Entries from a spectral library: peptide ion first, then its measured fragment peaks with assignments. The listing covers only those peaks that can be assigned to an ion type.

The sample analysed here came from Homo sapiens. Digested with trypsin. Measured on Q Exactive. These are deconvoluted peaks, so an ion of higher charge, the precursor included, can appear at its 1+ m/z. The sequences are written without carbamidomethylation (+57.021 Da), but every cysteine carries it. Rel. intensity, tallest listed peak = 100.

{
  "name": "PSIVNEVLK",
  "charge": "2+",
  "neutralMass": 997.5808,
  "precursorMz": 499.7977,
  "mzs": [260.194,280.164,343.159,359.262,397.243,414.231,488.309,494.255,511.288,602.348,622.324,640.328,701.419,739.398,814.502,901.533,998.585],
  "intensities": [13,7,12,6,11,11,13,5,6,43,14,24,64,12,48,89,100],
  "assignment": ["y_2","b_3-H2O","int. VNE","y_3","b_4","int. SIVN","y_4","b_5-NH3","b_5","y_5","b_6-H2O","b_6","y_6","b_7","y_7","y_8","precursor"]
}
Confidence in the match: 0.99